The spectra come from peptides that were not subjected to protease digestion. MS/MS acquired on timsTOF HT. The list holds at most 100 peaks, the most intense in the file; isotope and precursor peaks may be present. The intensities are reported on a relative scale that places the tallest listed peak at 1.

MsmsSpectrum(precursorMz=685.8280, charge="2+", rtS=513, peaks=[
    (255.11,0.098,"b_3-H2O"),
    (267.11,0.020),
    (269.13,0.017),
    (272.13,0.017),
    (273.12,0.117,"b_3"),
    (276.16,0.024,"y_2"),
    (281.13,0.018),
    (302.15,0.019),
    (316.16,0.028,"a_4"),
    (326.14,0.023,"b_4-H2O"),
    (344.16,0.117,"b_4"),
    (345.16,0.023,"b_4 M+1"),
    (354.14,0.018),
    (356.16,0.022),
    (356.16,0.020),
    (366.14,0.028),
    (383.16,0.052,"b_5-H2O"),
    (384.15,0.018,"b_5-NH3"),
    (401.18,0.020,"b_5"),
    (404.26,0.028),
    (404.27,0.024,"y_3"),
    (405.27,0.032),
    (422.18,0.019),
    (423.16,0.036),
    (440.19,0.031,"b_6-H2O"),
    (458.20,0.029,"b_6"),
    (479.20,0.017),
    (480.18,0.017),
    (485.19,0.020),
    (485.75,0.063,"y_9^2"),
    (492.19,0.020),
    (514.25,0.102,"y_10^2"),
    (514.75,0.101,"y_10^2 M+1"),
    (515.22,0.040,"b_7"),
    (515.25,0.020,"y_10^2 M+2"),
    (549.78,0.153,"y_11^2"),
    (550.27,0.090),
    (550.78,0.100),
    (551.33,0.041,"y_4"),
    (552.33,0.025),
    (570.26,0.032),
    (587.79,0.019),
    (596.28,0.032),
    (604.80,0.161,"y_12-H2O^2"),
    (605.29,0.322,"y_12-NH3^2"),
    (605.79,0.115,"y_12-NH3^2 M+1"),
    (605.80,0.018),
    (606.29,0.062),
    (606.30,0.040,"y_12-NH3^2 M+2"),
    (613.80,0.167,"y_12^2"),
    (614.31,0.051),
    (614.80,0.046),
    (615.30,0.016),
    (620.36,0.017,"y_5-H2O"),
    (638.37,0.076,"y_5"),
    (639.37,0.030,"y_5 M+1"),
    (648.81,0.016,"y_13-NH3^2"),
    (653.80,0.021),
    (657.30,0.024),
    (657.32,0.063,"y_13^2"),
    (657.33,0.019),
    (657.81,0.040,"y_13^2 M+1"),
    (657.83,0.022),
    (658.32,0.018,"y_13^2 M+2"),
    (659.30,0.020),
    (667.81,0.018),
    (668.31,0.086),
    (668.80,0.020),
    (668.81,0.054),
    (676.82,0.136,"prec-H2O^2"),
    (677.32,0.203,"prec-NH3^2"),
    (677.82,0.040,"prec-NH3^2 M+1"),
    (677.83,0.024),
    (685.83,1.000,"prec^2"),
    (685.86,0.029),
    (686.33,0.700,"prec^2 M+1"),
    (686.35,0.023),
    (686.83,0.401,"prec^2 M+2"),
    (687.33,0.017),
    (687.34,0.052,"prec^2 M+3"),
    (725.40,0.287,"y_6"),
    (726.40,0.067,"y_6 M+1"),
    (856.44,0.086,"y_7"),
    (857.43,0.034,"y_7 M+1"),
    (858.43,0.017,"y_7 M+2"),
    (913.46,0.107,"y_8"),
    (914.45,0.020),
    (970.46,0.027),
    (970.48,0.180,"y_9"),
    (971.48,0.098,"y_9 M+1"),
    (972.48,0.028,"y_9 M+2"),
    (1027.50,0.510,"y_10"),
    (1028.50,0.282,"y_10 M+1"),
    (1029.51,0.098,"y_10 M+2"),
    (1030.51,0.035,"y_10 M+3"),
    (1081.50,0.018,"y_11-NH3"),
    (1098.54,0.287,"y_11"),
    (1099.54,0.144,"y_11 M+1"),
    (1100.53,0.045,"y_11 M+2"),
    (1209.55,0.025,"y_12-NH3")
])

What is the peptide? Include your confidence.
GSQAGGGMSSFKTR, 99%

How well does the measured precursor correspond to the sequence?
Calculated m/z: 685.8277; error: +0.4 ppm.